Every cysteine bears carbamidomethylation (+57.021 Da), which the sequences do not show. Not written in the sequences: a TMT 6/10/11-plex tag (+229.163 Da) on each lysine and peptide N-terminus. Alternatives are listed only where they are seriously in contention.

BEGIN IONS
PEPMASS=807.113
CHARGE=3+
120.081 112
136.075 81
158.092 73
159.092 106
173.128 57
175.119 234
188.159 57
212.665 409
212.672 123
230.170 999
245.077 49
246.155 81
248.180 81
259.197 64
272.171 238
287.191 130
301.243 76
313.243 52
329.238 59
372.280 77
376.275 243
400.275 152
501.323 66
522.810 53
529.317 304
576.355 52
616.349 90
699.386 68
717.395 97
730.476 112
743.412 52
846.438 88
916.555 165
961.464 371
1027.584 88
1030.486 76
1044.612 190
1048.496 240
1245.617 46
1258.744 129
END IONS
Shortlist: unknown
Precursor neutral mass: 2418.317 Da

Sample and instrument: Sample details: organism: Eulimnogammarus verrucosus; material: whole body; setting: lake littoral, field collected. enzyme=trypsin. Acquisition instrument: Q Exactive HF. Processing: isotope clusters collapsed and converted to charge 1; other peaks left as measured.